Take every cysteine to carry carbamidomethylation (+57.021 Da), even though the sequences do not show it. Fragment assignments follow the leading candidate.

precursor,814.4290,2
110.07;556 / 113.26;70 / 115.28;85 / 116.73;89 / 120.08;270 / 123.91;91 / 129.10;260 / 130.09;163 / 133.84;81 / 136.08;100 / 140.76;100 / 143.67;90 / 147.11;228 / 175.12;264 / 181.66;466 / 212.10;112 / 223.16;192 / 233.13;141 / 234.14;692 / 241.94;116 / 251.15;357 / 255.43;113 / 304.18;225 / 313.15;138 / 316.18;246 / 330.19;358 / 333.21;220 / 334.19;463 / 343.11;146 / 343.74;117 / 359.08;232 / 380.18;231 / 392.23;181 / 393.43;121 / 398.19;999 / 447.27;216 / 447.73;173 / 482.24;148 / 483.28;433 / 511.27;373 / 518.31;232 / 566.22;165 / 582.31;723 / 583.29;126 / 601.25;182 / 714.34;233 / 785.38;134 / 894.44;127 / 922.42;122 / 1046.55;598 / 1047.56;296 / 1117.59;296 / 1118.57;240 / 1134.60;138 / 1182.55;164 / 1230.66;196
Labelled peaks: imm H 110.07 | y1-18 129.10 | y1-17 130.09 | y1 147.11 | int PN 212.10 | int LH-28 223.16 | a2 233.13 | y2 234.14 | int LH 251.15 | int PNT 313.15 | y3 333.21 | b3-64 334.19 | b3-18 380.18 | b3 398.19 | b4-64 447.27 | b8^2+ 447.73 | b9-18^2+ 482.24 | a4 483.28 | b4 511.27 | b5-64 518.31 | b5 582.31 | int PNTSSN 601.25 | b8 894.44 | y10 1046.55 | y11 1117.59 | b11 1182.55 | y12 1230.66
Hits:
#1 M[Oxidation]LHLAPNTSSNIVSK [99%]
Precursor error: +2.2 ppm
Intensity explained: 63%
Cleavages seen: 8 of 14
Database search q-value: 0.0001
Species: Mycobacterium tuberculosis
Measured neutral mass: 1626.843 Da
Order not shown by the fragments: M1-H3, P6-T8, S9-N11

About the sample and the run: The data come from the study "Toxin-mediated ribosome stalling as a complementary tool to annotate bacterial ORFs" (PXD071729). The sample is from Mycobacterium tuberculosis H37Rv. Digest: trypsin. MS used: Orbitrap Eclipse.